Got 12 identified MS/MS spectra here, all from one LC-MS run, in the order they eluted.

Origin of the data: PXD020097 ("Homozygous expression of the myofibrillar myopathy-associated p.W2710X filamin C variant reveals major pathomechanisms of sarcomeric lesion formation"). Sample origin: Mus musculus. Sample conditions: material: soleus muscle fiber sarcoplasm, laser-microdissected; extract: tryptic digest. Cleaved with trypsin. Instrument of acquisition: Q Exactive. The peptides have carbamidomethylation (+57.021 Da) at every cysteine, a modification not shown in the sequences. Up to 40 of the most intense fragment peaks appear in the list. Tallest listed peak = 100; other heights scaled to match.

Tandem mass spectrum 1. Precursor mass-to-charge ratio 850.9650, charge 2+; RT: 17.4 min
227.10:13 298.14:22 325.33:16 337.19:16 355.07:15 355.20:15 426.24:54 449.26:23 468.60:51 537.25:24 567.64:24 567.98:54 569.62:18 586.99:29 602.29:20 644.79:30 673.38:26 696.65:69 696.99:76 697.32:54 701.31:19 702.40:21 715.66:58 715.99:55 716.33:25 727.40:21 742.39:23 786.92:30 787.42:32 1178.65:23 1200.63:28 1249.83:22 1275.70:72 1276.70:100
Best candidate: KPEAPPPKEPEPEKK
Confidence in the match: 90%
Could also be: n/a
Peak annotations: 298.14 int. PEA; 337.19 b3-H2O; 355.20 b3; 426.24 b4; 727.40 y6; 786.92 y14²⁺; 787.42 y14²⁺+i; 1178.65 y10; 1200.63 b11; 1275.70 y11; 1276.70 y11+i

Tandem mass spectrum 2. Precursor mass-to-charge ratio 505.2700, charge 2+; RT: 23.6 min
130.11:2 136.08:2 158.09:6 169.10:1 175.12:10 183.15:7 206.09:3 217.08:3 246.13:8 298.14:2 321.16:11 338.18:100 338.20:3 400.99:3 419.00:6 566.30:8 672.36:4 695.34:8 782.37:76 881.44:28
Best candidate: KVSEIDYR
Confidence in the match: 99%
Could also be: n/a
Peak annotations: 136.08 imm Y; 158.09 y1-NH3; 175.12 y1; 217.08 int. SE; 321.16 y2-NH3; 338.18 y2; 566.30 y4; 672.36 b6; 695.34 y5; 782.37 y6; 881.44 y7

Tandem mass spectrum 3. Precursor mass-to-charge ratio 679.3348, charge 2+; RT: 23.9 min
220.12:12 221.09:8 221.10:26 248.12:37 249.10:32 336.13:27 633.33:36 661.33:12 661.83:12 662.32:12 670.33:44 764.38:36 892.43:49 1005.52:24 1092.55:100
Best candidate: QHSLQMGSSVQR
Confidence in the match: 90%
Could also be: n/a
Peak annotations: 248.12 b2-H2O; 249.10 b2-NH3; 336.13 b3-NH3; 633.33 y6; 670.33 parent-H2O²⁺; 764.38 y7; 892.43 y8; 1005.52 y9; 1092.55 y10

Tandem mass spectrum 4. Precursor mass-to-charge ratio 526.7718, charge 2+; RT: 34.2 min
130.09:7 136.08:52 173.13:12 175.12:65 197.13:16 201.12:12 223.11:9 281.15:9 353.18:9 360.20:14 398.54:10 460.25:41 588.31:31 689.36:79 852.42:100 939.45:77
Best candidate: ISYTQAVDR
Confidence in the match: 99%
Could also be: n/a
Peak annotations: 136.08 imm Y; 173.13 a2; 175.12 y1; 201.12 b2; 460.25 y4; 588.31 y5; 689.36 y6; 852.42 y7; 939.45 y8

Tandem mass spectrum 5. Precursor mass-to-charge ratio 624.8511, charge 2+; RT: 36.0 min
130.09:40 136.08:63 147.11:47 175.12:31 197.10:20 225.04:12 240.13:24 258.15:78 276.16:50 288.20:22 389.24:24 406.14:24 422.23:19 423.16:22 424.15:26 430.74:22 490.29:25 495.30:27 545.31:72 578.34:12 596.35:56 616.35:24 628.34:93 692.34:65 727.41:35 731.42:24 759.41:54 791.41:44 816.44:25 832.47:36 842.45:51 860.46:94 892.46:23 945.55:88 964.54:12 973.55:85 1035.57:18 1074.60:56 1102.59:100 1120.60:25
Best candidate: GRAPLTYTLEK
Confidence in the match: 99%
Could also be: n/a
Peak annotations: 130.09 y1-NH3; 136.08 imm Y; 147.11 y1; 197.10 b2-NH3; 258.15 y2-H2O; 276.16 y2; 389.24 y3; 430.74 b8²⁺; 490.29 y4; 495.30 b5; 578.34 b6-H2O; 596.35 b6; 731.42 a7; 759.41 b7; 832.47 a8; 842.45 b8-H2O; 860.46 b8; 945.55 a9; 964.54 y8; 973.55 b9; 1035.57 y9; 1074.60 a10; 1102.59 b10

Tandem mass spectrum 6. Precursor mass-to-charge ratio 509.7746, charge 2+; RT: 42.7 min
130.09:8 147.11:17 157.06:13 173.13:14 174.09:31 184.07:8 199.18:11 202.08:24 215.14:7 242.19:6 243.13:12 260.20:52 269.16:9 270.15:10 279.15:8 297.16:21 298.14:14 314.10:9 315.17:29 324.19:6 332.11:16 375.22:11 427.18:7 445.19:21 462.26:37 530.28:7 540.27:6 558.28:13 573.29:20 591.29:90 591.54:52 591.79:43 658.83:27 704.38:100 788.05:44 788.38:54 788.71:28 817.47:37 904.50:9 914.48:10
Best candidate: NSLIESDLK
Confidence in the match: 99%
Could also be: n/a
Peak annotations: 130.09 y1-NH3; 147.11 y1; 174.09 a2; 184.07 b2-H2O; 202.08 b2; 215.14 int. IE-CO; 242.19 y2-H2O; 243.13 int. IE; 260.20 y2; 297.16 b3-H2O; 298.14 b3-NH3; 314.10 int. ESD-H2O; 315.17 b3; 332.11 int. ESD; 375.22 y3; 445.19 int. IESD; 462.26 y4; 540.27 b5-NH3; 573.29 y5-H2O; 591.29 y5; 704.38 y6; 817.47 y7; 904.50 y8

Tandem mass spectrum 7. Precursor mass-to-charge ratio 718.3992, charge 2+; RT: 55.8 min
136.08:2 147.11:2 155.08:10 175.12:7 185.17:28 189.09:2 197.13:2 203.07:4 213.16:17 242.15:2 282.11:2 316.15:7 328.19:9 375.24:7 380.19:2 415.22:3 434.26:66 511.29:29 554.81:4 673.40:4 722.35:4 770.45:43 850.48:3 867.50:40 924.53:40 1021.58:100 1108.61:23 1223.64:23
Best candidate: VLDSPGPPANITVR
Confidence in the match: 99%
Could also be: n/a
Peak annotations: 155.08 int. PG; 175.12 y1; 185.17 a2; 203.07 int. DS; 213.16 b2; 316.15 int. LDS; 328.19 b3; 375.24 y3; 380.19 int. PPAN; 415.22 b4; 434.26 y8²⁺; 511.29 y10²⁺; 554.81 y11²⁺; 673.40 y6; 770.45 y7; 850.48 y8-NH3; 867.50 y8; 924.53 y9; 1021.58 y10; 1108.61 y11; 1223.64 y12

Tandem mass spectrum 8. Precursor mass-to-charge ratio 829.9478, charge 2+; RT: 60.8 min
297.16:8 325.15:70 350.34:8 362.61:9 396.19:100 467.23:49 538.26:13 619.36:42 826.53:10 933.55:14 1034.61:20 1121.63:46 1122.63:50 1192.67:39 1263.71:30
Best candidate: [Gln->pyro-Glu]-QAAAAAASTSVKPIFSR
Confidence in the match: 90%
Could also be: n/a
Peak annotations: 297.16 a4; 325.15 b4; 396.19 b5; 467.23 b6; 538.26 b7; 619.36 y5; 933.55 y8; 1121.63 y10; 1122.63 y10+i; 1192.67 y11; 1263.71 y12

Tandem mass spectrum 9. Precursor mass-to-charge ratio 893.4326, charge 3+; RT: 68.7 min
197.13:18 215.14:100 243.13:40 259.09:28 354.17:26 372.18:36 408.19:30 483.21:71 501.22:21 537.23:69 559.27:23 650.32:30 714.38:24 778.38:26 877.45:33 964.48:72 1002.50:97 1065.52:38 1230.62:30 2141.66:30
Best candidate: ELEEISERLEEAGGATSVQIEM[Oxidation]NK
Confidence in the match: 90%
Could also be: n/a
Peak annotations: 215.14 a2; 243.13 b2; 259.09 int. EE; 354.17 b3-H2O; 372.18 b3; 408.19 y3; 483.21 b4-H2O; 501.22 b4; 537.23 y4; 650.32 y5; 714.38 y6-CH4SO; 778.38 y6; 877.45 y7; 964.48 y8; 1065.52 y9

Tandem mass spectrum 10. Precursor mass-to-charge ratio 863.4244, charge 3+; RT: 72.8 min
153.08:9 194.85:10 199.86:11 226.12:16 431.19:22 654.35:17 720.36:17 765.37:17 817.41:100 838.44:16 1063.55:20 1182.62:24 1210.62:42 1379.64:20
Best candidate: VRAEPTPSPQFPFADMPPPDTYK
Confidence in the match: 90%
Could also be: n/a
Peak annotations: 226.12 int. PQ; 431.19 int. PFAD; 654.35 b6; 720.36 y6; 817.41 y7; 838.44 b8; 1063.55 b10; 1182.62 a11; 1210.62 b11

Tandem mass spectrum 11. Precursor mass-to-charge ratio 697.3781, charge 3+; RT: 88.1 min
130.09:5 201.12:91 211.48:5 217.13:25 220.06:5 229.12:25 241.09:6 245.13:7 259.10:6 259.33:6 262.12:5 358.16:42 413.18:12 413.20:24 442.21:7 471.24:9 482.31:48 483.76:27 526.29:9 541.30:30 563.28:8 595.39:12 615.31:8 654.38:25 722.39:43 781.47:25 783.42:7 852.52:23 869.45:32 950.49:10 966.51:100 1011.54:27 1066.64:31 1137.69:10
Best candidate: DIEIKPSVELPFNTFNVK
Confidence in the match: 90%
Could also be: n/a
Peak annotations: 130.09 y1-NH3; 201.12 a2; 217.13 int. PF-CO; 229.12 b2; 245.13 int. PF; 262.12 int. FN; 358.16 b3; 413.20 int. PSVE; 471.24 b4; 483.76 y8²⁺; 526.29 int. PSVEL; 722.39 y6; 869.45 y7; 966.51 y8; 1011.54 b9

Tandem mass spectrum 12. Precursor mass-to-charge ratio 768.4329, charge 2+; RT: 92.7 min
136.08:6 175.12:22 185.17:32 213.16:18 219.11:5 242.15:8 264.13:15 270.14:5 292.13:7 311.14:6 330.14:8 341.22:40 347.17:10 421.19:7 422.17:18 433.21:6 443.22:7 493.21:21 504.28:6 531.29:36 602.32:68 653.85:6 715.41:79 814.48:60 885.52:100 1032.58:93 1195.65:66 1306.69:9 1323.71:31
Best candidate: VIQYFAVIAAIGDR
Confidence in the match: 99%
Could also be: n/a
Peak annotations: 136.08 imm Y; 175.12 y1; 185.17 a2; 213.16 b2; 219.11 int. FA; 242.15 int. IQ; 264.13 int. QY-CO; 292.13 int. QY; 311.14 int. YF; 330.14 y3-NH3; 341.22 b3; 347.17 y3; 443.22 y4-NH3; 504.28 b4; 531.29 y5; 602.32 y6; 715.41 y7; 814.48 y8; 885.52 y9; 1032.58 y10; 1195.65 y11; 1306.69 y12-NH3; 1323.71 y12